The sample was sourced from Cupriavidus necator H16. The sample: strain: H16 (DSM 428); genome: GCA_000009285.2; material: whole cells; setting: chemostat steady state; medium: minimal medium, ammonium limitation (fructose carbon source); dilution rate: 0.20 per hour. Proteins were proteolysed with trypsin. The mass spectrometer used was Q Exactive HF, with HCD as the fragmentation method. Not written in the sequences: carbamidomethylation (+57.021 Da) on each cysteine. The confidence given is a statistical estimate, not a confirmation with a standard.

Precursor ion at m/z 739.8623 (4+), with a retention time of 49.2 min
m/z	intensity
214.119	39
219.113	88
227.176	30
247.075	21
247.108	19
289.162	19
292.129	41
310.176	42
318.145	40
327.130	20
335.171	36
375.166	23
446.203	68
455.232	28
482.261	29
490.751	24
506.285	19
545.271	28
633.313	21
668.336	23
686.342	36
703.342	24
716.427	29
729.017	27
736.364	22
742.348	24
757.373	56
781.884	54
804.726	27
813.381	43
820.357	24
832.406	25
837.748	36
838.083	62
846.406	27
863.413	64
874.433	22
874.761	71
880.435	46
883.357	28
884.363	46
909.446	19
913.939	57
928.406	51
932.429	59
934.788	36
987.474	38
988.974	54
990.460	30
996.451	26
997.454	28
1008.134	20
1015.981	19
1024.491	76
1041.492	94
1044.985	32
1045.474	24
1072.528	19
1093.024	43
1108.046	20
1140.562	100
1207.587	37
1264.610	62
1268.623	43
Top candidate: [+26.0157]-AGYQVNIHAIGDATNHQVLDAMETAYK (medium, 65%)
Observed mass: 2955.420 Da
Interpreted peaks:
214.119	39	int VN
219.113	88	none
227.176	30	none
247.075	21	none
247.108	19	none
289.162	19	none
292.129	41	int YQ
310.176	42	y2
318.145	40	b3
327.130	20	none
335.171	36	none
375.166	23	none
446.203	68	b4
455.232	28	b8(2+)
482.261	29	y4
490.751	24	b9(2+)
506.285	19	none
545.271	28	b5
633.313	21	b12(2+)
668.336	23	none
686.342	36	none
703.342	24	y12(2+)
716.427	29	none
729.017	27	y20(3+)
736.364	22	none
742.348	24	y6
757.373	56	none
781.884	54	none
804.726	27	y22(3+)
813.381	43	y7
820.357	24	none
832.406	25	none
837.748	36	y23(3+)
838.083	62	y23(3+) 13C
846.406	27	y15(2+)
863.413	64	none
874.433	22	none
874.761	71	none
880.435	46	y24(3+)
883.357	28	none
884.363	46	none
909.446	19	none
913.939	57	none
928.406	51	y8
932.429	59	y17(2+)
934.788	36	y25(3+)
987.474	38	none
988.974	54	y18(2+)
990.460	30	none
996.451	26	none
997.454	28	none
1008.134	20	none
1015.981	19	y19-NH3(2+)
1024.491	76	y19(2+)
1041.492	94	y9
1044.985	32	none
1045.474	24	none
1072.528	19	b20(2+)
1093.024	43	y20(2+)
1108.046	20	b21(2+)
1140.562	100	y10
1207.587	37	none
1264.610	62	none
1268.623	43	y11